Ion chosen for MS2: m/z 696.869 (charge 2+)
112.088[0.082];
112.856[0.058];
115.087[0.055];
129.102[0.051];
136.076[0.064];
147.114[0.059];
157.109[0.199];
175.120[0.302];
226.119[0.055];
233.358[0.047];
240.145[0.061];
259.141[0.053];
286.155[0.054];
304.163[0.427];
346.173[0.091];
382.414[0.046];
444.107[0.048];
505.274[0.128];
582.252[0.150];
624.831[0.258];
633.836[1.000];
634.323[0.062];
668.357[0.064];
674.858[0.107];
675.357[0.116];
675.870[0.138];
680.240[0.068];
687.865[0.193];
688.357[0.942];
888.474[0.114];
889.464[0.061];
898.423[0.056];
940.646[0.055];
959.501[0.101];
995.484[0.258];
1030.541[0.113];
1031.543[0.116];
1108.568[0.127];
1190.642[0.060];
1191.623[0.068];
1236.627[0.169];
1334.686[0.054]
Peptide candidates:
#1 RQLPTYEAASTR [99%]
Modifications: none
Chemical formula: C59H97N19O20
Calculated monoisotopic mass: 1391.7157 Da
Source protein: Carnitine O-acetyltransferase, mitochondrial (CAT2, P32796)
Residues: 489-500
Observed mass: 1391.723 Da
Stretches of unproven order: T5-Y6, S10-T11
Identified fragments:
112.088[0.082] [imm. R-NH3];
112.856[0.058] [?];
115.087[0.055] [?];
129.102[0.051] [?];
136.076[0.064] [imm. Y];
147.114[0.059] [?];
157.109[0.199] [y1-H2O];
175.120[0.302] [y1];
226.119[0.055] [?];
233.358[0.047] [?];
240.145[0.061] [?];
259.141[0.053] [y2-NH3];
286.155[0.054] [?];
304.163[0.427] [?];
346.173[0.091] [y3-NH3];
382.414[0.046] [?];
444.107[0.048] [?];
505.274[0.128] [y5];
582.252[0.150] [?];
624.831[0.258] [?];
633.836[1.000] [?];
634.323[0.062] [y6];
668.357[0.064] [?];
674.858[0.107] [?];
675.357[0.116] [?];
675.870[0.138] [?];
680.240[0.068] [?];
687.865[0.193] [prec-H2O^2];
688.357[0.942] [prec-NH3^2];
888.474[0.114] [?];
889.464[0.061] [?];
898.423[0.056] [y8];
940.646[0.055] [?];
959.501[0.101] [b8];
995.484[0.258] [y9];
1030.541[0.113] [b9];
1031.543[0.116] [b9 13C];
1108.568[0.127] [y10];
1190.642[0.060] [?];
1191.623[0.068] [?];
1236.627[0.169] [y11];
1334.686[0.054] [?]

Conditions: In terms of species, the sample is from Saccharomyces cerevisiae. Percoll-gradient purified mitochondria from YPGlyA-grown cells, guanidine lysis, acetone precipitation, tryptic digestion; Evosep One with Orbitrap Exploris 480, DDA positive mode; searches include phosphoadenosine (HKSTY) and phosphorylation variable modifications. The sample was digested using trypsin. Tandem mass spectra were obtained by HCD.